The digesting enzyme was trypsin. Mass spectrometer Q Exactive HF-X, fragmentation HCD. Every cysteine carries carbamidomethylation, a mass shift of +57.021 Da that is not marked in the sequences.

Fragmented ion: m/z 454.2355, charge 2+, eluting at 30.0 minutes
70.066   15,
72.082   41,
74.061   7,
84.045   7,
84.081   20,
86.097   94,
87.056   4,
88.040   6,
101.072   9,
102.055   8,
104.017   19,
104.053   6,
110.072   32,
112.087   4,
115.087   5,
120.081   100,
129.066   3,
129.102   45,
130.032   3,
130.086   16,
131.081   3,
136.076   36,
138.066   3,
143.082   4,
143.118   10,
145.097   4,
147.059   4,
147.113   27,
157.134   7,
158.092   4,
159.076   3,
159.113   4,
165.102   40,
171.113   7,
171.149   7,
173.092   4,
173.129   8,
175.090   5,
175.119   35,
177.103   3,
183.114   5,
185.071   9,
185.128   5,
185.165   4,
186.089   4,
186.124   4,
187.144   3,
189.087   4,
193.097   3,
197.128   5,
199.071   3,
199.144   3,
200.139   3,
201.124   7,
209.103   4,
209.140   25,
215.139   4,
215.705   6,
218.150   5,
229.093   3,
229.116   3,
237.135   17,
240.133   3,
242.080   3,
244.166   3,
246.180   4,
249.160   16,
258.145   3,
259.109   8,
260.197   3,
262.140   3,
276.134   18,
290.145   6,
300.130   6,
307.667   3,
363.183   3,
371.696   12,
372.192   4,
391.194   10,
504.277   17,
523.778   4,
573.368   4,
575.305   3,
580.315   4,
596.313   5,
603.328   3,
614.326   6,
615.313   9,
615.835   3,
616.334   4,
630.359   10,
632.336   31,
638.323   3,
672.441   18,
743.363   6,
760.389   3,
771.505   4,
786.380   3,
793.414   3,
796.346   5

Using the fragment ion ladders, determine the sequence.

Precursor m/z = 454.2355, charge = 2+, neutral mass = 906.456 Da.

y series, read from the C-terminus, beginning at water plus a proton (19.018):
y1 175.119: +156.101 = R
y2 290.145: +115.026 = D
y3 391.194: +101.049 = T
y4 504.277: +113.083 = L/I
y5 632.336: +128.059 = Q
y6 760.389: +128.053 = Q
Final y -> MH+: 147.07 = F

The peptide FQQLTDR is the match, with a theoretical mass of 906.456 Da. The mass differences alone cannot distinguish L from I.

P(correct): 99%
Assigned peaks:
* 74.06 = immonium T
* 84.05 = immonium Q-17
* 86.10 = immonium L/I
* 88.04 = immonium D
* 101.07 = immonium Q
* 112.09 = immonium R-17
* 120.08 = immonium F
* 158.09 = y1-17
* 175.12 = y1
* 259.11 = b2-17
* 276.13 = b2
* 290.15 = y2
* 307.67 = y5-18^2
* 371.70 = y6-18^2
* 391.19 = y3
* 504.28 = y4
* 614.33 = y5-18
* 615.31 = y5-17
* 632.34 = y5
* 743.36 = y6-17
* 760.39 = y6